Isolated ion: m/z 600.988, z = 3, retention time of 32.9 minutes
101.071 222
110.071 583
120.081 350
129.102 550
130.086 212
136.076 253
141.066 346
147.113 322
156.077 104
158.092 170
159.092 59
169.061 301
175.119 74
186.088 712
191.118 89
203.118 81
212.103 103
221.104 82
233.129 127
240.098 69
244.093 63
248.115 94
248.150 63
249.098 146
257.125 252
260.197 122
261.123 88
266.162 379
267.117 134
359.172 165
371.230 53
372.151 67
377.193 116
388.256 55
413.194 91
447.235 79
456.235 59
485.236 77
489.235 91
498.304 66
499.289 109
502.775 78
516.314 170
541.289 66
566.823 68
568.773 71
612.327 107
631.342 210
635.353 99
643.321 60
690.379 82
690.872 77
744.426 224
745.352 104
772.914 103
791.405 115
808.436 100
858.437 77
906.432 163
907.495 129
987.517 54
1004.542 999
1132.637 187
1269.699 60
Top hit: ANAFQHKPYLDQQLK (50%); or ANAFQHKPYLDQQIK (50%)
I/L variants: identical fragment masses.
Observed mass: 1799.942 Da
Interpreted peaks (first sequence): 101.071 imm(Q); 110.071 imm(H); 120.081 imm(F); 129.102 y_1-H2O; 130.086 y_1-NH3; 136.076 imm(Y); 147.113 y_1; 158.092 a_2; 169.061 b_2-NH3; 186.088 b_2; 233.129 internal PY-CO; 240.098 b_3-NH3; 244.093 internal DQ; 257.125 b_3; 260.197 y_2; 261.123 internal PY; 266.162 internal HK; 371.230 y_3-NH3; 372.151 internal DQQ; 388.256 y_3; 413.194 internal FQH; 485.236 internal LDQQ; 489.235 internal PYLD; 498.304 y_4-H2O; 499.289 y_4-NH3; 502.775 y_8++; 516.314 y_4; 541.289 internal FQHK; 566.823 y_9++; 631.342 y_5; 635.353 y_10++; 643.321 b_11++; 690.379 y_11-H2O++; 690.872 y_11-NH3++; 744.426 y_6; 745.352 internal PYLDQQ; 772.914 y_12++; 808.436 y_13++; 907.495 y_7; 987.517 y_8-NH3; 1004.542 y_8; 1132.637 y_9; 1269.699 y_10

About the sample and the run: The enzyme used for digestion was trypsin. Fragmentation by HCD.